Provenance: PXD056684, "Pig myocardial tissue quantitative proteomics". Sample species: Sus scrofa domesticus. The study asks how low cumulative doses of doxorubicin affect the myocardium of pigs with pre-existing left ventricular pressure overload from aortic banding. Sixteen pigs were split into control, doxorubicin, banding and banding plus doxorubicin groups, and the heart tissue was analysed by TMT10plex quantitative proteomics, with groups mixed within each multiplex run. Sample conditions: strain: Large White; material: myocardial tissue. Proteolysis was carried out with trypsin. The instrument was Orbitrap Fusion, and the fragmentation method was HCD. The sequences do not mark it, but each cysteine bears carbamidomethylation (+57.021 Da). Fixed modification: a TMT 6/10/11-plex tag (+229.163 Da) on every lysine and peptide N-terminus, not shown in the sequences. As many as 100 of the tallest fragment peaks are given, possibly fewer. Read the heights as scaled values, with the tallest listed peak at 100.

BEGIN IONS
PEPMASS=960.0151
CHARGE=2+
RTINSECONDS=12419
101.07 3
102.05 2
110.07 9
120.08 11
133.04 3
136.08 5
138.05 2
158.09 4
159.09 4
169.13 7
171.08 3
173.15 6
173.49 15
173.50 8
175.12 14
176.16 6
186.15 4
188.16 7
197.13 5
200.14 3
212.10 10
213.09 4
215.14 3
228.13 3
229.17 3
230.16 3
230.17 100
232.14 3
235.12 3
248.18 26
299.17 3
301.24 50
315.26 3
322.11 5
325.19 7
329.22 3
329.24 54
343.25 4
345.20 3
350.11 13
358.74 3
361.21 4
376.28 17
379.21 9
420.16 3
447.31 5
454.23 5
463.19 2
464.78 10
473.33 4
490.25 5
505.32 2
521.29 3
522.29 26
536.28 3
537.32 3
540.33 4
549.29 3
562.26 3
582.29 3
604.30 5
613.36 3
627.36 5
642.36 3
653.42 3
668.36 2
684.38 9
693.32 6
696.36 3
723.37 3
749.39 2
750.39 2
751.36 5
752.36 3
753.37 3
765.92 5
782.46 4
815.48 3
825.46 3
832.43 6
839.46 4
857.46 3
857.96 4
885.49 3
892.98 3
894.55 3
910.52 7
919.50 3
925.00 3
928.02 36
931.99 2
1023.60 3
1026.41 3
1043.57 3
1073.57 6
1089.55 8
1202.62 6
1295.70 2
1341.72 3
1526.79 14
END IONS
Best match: VPNLEQLM[Oxidation]QLEFGR
Posterior probability: 99%
Modifications: oxidation on M8
Formula: C82[13C]4H140N21[15N]O25S
Monoisotopic mass: 1918.0185 Da
Precursor mass error: -1.5 ppm
Cleavages seen: 10 of 13
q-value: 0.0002
Observed mass: 1918.016 Da
Order not fixed by the main ion series: P2-N3, Q9-E11
Labelled peaks: 230.17 = whole tag, 329.24 = b1, 301.24 = a1, 928.02 = precursor-CH4SO^2+, 1526.79 = y13-CH4SO, 175.12 = y1, 120.08 = Imm-F, 379.21 = y3, 910.52 = b6, 325.19 = internal PNL, 1202.62 = y10-CH4SO, 1073.57 = y9-CH4SO, 832.43 = y7-CH4SO, 454.23 = internal PNLE, 540.33 = b3, 782.46 = b5, 158.09 = y1-NH3, 101.07 = Imm-Q, 582.29 = internal PNLEQ, 1023.60 = b7, 653.42 = b4, 232.14 = y2, 749.39 = y6, 102.05 = Imm-E